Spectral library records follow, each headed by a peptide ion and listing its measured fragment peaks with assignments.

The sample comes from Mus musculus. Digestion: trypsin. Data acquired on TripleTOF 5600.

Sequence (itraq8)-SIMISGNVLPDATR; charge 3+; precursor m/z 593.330
136.077 (10)
139.085 (10)
141.102 (12)
143.099 (15)
145.102 (13)
147.106 (15)
158.094 (16) [y1-17]
160.089 (36)
161.107 (10)
162.097 (10)
171.060 (16)
175.118 (34) [y1]
187.149 (16)
201.187 (23)
215.142 (10)
217.137 (10)
217.177 (13)
219.194 (15)
255.087 (14)
284.120 (10)
305.211 (29) [tag ion]
323.211 (10)
323.231 (11)
347.203 (31) [y3]
374.234 (25)
392.242 (29) [b1]
404.272 (9)
404.285 (10)
420.242 (13)
433.267 (100)
434.253 (16)
444.222 (13) [y4-18]
451.313 (12)
461.254 (14)
472.181 (12)
487.305 (11)
505.327 (40) [b2]
518.352 (18)
542.354 (28)
546.349 (50)
559.277 (27) [y5]
559.297 (19)
559.315 (10)
574.330 (28)
590.365 (17)
608.374 (13) [a3]
636.359 (40) [b3]
636.387 (24)
659.432 (28)
672.369 (21) [y6]
689.429 (15)
703.363 (23)
704.386 (10)
742.462 (18)
742.485 (20)
749.448 (15) [b4]
760.466 (10)
818.397 (31)
905.429 (41)
905.469 (15)
942.506 (11) [y9]
1007.545 (22) [b7]
1029.538 (12) [y10]
1119.567 (14)
Confidence: 0.99

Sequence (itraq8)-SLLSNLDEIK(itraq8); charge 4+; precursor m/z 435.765
104.058 (11)
129.102 (13)
130.083 (11)
136.075 (17)
141.096 (13)
143.099 (13)
145.110 (28)
147.111 (21)
152.610 (10)
153.111 (31)
155.085 (16)
158.089 (13)
159.087 (11)
160.088 (36)
162.094 (14)
166.108 (14)
171.060 (16)
173.131 (11)
188.153 (15)
200.140 (11)
200.184 (11)
201.122 (16)
201.185 (68)
202.084 (17)
203.177 (13)
203.186 (27)
205.192 (17)
215.127 (18)
219.196 (53)
221.197 (11)
227.102 (17)
270.149 (15)
281.209 (16)
298.145 (10)
304.215 (11)
305.206 (24)
305.225 (17)
312.146 (10)
323.226 (13)
327.176 (12)
356.219 (10)
362.231 (41)
374.229 (33)
374.243 (42)
376.249 (35)
392.242 (29) [b1]
392.255 (14)
404.279 (38)
418.296 (25)
451.320 (100) [y1]
477.336 (15) [a2]
489.333 (16)
505.328 (38) [b2]
517.364 (10)
531.380 (12)
548.379 (16)
564.400 (18) [y2]
619.360 (12)
646.414 (11)
659.434 (16)
675.419 (16)
705.448 (12) [b4]
819.478 (20) [b5]
973.595 (13)
Confidence: 0.99

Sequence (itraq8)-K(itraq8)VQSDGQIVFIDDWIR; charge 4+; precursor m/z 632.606
110.070 (36)
130.060 (20)
136.073 (20)
141.090 (20)
143.097 (30)
145.100 (28)
147.107 (43)
159.087 (23)
159.101 (23)
160.088 (35)
163.104 (18)
169.130 (25)
175.120 (43) [y1]
201.180 (79)
203.123 (23)
203.183 (30)
219.186 (23)
219.197 (23)
221.198 (23)
233.169 (21)
272.180 (28)
305.204 (31)
322.228 (18)
323.215 (33)
344.142 (16) [internal IDD]
404.283 (19)
433.290 (23)
451.316 (30)
461.282 (20)
474.277 (100) [y3]
475.288 (19)
476.267 (16)
482.829 (28) [b3^2+]
489.326 (37)
492.288 (16)
589.308 (43) [y4]
590.332 (22)
603.327 (22)
612.362 (25) [b6^2+]
619.413 (16)
638.379 (18)
649.327 (16)
704.323 (28) [y5]
704.359 (18)
705.353 (28)
737.503 (43) [b1]
776.438 (23)
817.410 (48) [y6]
817.439 (20)
829.472 (19)
835.575 (71)
836.560 (18)
862.449 (16)
925.505 (19)
936.552 (16)
964.466 (36)
964.500 (81) [y7]
1063.545 (22) [y8]
1166.688 (40) [b5]
1240.736 (25)
1323.769 (28) [a7]
1351.772 (73) [b7]
1351.831 (47)
1464.855 (32) [b8]
Confidence: 0.99

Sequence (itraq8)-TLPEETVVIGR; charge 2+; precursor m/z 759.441
143.101 (3)
145.108 (3)
147.109 (3)
158.092 (2) [y1-17]
160.088 (8)
175.119 (7) [y1]
201.184 (7)
203.184 (4)
219.195 (3)
221.194 (3)
227.104 (3)
232.143 (3) [y2]
274.188 (2)
345.223 (3) [y3]
356.147 (6) [internal PEE]
362.232 (7)
388.245 (16)
406.259 (15) [b1]
433.272 (3)
439.184 (5)
444.293 (3) [y4]
457.199 (3)
473.342 (2)
475.319 (2)
491.339 (4)
501.332 (6) [b2-18]
519.336 (18) [b2]
538.263 (3)
541.341 (6)
541.358 (4)
556.259 (3) [internal PEETV]
644.389 (3)
644.408 (7) [y6]
655.327 (4) [internal PEETVV]
656.364 (4)
750.454 (3) [prec-18^2+]
773.454 (7) [y7]
902.488 (4) [y8]
957.513 (3) [b6-18]
975.532 (4) [b6]
999.542 (66) [y9]
1000.568 (7)
1074.577 (3)
1112.600 (5)
1112.630 (19) [y10]
1112.688 (2)
1113.653 (3)
1169.613 (2)
1169.653 (3)
1195.646 (3)
1213.600 (2)
1213.634 (14)
1213.676 (52)
1214.702 (9)
1299.701 (4)
1357.780 (2)
1369.789 (3)
1371.772 (7)
1373.763 (3)
1373.802 (4)
1375.770 (3)
1499.849 (7)
1517.703 (3)
1517.881 (100) [prec]
Confidence: 0.99

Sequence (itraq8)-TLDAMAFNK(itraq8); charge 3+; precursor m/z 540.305
110.072 (23)
136.075 (23)
139.089 (10)
141.094 (17)
143.101 (13)
143.110 (15)
145.104 (18)
145.112 (19)
147.110 (17)
153.107 (10)
158.084 (32)
159.105 (23)
160.089 (100)
162.096 (85)
166.101 (13)
171.054 (11)
171.062 (21)
191.124 (14)
201.185 (60)
203.184 (28)
205.193 (15)
219.196 (38)
221.197 (19)
231.124 (10)
255.154 (12)
304.224 (18)
305.215 (27) [tag ion]
362.233 (13)
376.259 (10)
388.248 (32)
392.244 (15) [y4^2+]
406.262 (24) [b1]
428.269 (9)
429.247 (11)
434.244 (11)
434.259 (14)
440.275 (12)
443.278 (14)
451.316 (52) [y1]
451.336 (19)
452.274 (11)
461.295 (10)
475.314 (12)
519.343 (22) [b2]
521.284 (10)
558.357 (11)
565.349 (19)
565.375 (13)
575.321 (17)
578.306 (17)
621.331 (11)
632.355 (16)
634.366 (98) [b3]
634.397 (22)
649.338 (23)
677.407 (14)
705.410 (83) [b4]
712.413 (13)
712.437 (14) [y3]
725.381 (10)
808.451 (12) [a5]
823.485 (16)
836.449 (38) [b5]
908.496 (11)
Confidence: 0.99